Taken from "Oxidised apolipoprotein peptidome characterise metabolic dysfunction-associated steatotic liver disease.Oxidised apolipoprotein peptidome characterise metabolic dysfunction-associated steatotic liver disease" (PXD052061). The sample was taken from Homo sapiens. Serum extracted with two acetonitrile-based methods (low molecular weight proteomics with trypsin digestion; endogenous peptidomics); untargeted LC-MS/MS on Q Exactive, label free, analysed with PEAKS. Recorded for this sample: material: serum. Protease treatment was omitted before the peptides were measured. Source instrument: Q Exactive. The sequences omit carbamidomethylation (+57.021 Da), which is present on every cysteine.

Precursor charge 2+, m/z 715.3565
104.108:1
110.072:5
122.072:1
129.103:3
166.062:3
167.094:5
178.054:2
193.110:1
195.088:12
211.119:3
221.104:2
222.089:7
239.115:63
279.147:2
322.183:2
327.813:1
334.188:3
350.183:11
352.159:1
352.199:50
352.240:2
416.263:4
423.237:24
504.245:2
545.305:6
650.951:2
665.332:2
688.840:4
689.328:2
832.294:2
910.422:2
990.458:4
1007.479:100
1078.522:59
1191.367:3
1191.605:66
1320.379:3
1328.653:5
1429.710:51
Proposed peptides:
* THLAPYSDELRQ: 0.99
Modifications: none
Calculated mass: 1428.6997 Da
Mass error: -0.9 ppm
Backbone bonds with an ion: 7 of 11
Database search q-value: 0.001
Taxon: Homo sapiens
Precursor neutral mass: 1428.698 Da
Residues whose order the peaks leave open: Y6-D8, L10-Q12
Assigned peaks:
104.108:1 [unassigned]
110.072:5 [H immonium]
122.072:1 [unassigned]
129.103:3 [unassigned]
166.062:3 [unassigned]
167.094:5 [unassigned]
178.054:2 [unassigned]
193.110:1 [unassigned]
195.088:12 [unassigned]
211.119:3 [a2]
221.104:2 [b2-H2O]
222.089:7 [unassigned]
239.115:63 [b2]
279.147:2 [unassigned]
322.183:2 [unassigned]
327.813:1 [unassigned]
334.188:3 [b3-H2O]
350.183:11 [unassigned]
352.159:1 [unassigned]
352.199:50 [b3]
352.240:2 [unassigned]
416.263:4 [y3]
423.237:24 [b4]
504.245:2 [y8++]
545.305:6 [y4]
650.951:2 [unassigned]
665.332:2 [unassigned]
688.840:4 [unassigned]
689.328:2 [unassigned]
832.294:2 [unassigned]
910.422:2 [y7]
990.458:4 [y8-NH3]
1007.479:100 [y8]
1078.522:59 [y9]
1191.367:3 [unassigned]
1191.605:66 [y10]
1320.379:3 [unassigned]
1328.653:5 [y11]
1429.710:51 [p]